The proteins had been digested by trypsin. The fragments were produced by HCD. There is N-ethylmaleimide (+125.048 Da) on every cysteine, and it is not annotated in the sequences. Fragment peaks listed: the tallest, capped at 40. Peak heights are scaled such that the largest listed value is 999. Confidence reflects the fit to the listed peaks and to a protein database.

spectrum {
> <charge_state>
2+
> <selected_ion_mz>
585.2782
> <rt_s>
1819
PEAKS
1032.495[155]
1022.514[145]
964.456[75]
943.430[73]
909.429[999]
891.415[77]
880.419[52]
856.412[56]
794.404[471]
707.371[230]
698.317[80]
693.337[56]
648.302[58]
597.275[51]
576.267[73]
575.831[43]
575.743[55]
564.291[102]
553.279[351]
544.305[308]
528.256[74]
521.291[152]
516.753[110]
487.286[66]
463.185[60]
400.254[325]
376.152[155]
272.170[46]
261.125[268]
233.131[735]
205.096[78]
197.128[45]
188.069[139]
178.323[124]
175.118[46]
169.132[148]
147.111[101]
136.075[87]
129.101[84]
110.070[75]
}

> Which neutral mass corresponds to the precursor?
Take the m/z, subtract 1.00728, multiply what remains by 2, and you get 1168.542 Da.

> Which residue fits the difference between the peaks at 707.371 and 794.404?
The distance between the peaks is 87.033, which fits the residue mass of serine (S), 87.032.

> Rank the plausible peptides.
M[+15.9949]LDSYGSPGVK (99%)

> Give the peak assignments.
mz,ion
129.101,y1-H2O+
136.075,imm. Y
147.111,y1+
197.128,b2-CH4SO+
233.131,a2+
261.125,b2+
376.152,b3+
400.254,y4+
463.185,b4+
487.286,y5+
544.305,y6+
553.279,precursor-CH4SO++
576.267,precursor-H2O++
707.371,y7+
794.404,y8+
891.415,y9-H2O+
909.429,y9+
1022.514,y10+

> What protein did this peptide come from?
Complex 1 LYR protein domain-containing protein (FGENESH: predicted gene_14.177, A0A0K3CU32, Rhodotorula toruloides), residues 69 to 79.

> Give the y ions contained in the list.
y1, y4, y5, y6, y7, y8, y9 and y10.

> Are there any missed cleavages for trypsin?
No missed sites.